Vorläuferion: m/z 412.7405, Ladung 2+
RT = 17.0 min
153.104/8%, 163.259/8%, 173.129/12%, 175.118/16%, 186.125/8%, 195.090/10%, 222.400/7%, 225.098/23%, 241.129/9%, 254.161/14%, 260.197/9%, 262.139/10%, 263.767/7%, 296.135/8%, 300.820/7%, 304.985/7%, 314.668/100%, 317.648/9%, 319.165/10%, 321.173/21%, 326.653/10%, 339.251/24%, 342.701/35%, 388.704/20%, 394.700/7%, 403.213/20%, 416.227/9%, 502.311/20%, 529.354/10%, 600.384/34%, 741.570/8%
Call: no peptide assigned
Neutral mass: 823.466 Da

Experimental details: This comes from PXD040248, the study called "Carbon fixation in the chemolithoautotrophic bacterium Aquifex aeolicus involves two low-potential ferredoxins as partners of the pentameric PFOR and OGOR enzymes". This sample is of Aquifex aeolicus origin. Sample conditions: strain: VF5; material: cells; medium: SME mineral medium with thiosulfate under H2/CO2; time: late exponential phase; extract: total protein extract (5% SDS), S-Trap digestion. Protein digestion was performed with trypsin. Note that the data were acquired on Q Exactive with HCD fragmentation.